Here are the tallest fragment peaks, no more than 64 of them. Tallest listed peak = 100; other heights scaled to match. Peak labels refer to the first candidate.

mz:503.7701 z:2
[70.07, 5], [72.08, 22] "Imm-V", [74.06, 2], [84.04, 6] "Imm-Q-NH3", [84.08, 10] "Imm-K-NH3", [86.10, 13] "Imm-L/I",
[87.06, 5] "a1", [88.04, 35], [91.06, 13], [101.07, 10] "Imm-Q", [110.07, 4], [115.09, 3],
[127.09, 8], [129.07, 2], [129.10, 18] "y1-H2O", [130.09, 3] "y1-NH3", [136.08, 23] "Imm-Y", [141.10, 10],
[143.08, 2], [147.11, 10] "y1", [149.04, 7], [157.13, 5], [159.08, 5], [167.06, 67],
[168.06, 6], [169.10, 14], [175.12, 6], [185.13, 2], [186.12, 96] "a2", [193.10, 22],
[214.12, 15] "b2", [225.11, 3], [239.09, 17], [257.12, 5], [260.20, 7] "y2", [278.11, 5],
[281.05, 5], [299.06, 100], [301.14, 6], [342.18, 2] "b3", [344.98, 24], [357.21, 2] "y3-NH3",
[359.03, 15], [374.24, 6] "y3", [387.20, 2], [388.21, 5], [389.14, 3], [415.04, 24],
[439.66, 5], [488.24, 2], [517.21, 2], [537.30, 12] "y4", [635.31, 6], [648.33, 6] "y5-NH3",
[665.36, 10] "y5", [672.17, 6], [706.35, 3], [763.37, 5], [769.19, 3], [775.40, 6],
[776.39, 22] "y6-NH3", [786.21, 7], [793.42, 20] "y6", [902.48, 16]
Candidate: NVQQYNLK (high)
Monoisotopic mass: 1005.5243 Da
Share of listed intensity explained: 39%
Backbone bonds with an ion: 6 of 7
Precursor neutral mass: 1005.526 Da

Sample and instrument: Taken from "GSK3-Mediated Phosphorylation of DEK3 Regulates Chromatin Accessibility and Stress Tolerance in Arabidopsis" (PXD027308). Sample: Arabidopsis thaliana. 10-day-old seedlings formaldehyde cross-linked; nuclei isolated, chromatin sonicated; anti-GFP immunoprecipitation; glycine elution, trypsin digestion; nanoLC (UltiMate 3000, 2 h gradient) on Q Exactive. Conditions of this sample: material: seedling nuclei; time: 10 days old; genotype: DEK3 T313A-GFP (phospho-null); treatment: GFP immunoprecipitation; extract: anti-GFP pull-down of cross-linked nuclear extract. For digestion, trypsin was used. These are HCD spectra acquired on Q Exactive.